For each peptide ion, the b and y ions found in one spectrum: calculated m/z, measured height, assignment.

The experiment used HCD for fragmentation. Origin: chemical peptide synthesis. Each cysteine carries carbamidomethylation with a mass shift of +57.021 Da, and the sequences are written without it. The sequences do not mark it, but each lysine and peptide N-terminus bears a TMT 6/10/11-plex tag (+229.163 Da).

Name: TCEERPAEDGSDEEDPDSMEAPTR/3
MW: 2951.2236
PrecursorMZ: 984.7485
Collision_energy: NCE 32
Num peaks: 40
175.119 30 y1
331.218 20 b1
373.219 40 y3
444.257 130 y4
453.221 80 b5^2+
491.249 20 b2
502.229 20 y9^2+
573.299 20 y5
601.787 60 b8^2+
620.291 60 b3
659.301 649 b9^2+
687.812 20 b10^2+
704.340 10 y6
731.328 20 b11^2+
749.334 30 b4
788.841 300 b12^2+
791.372 230 y7
853.362 60 b13^2+
905.435 20 b5
906.399 10 y8
917.884 60 b14^2+
975.397 999 b15^2+
975.879 519 y18^2+
1003.451 629 y9
1024.405 10 y19^2+
1081.437 180 b17^2+
1102.456 30 y20^2+
1118.478 40 y10
1124.953 20 b18^2+
1166.977 40 y21^2+
1190.473 20 b19^2+
1247.521 20 y11
1254.995 120 b20^2+
1290.513 40 b21^2+
1311.514 20 y23^2+
1317.594 10 b9
1376.563 90 y12
1389.563 20 b23^2+
1635.644 130 y15
1750.671 10 y16

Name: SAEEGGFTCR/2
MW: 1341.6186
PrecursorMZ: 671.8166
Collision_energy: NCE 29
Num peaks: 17
175.119 639 y1
317.202 360 b1
335.150 150 y2
388.239 270 b2
436.197 50 y3
517.282 629 b3
640.287 80 y5
646.325 919 b4
697.309 999 y6
703.346 130 b5
760.367 310 b6
826.351 430 y7
907.436 460 b7
955.394 170 y8
1008.484 390 b8
1026.431 330 y9
1168.514 250 b9

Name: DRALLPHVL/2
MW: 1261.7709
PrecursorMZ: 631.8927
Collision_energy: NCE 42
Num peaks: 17
132.102 20 y1
231.170 40 y2
343.213 150 b4^2+
345.197 50 b1
368.229 90 y3
399.755 330 b5^2+
448.282 999 b6^2+
465.282 50 y4
501.298 60 b2
516.811 450 b7^2+
566.345 80 b8^2+
572.335 50 b3
685.419 150 b4
798.503 300 b5
895.556 40 b6
918.588 20 y8
1032.615 30 b7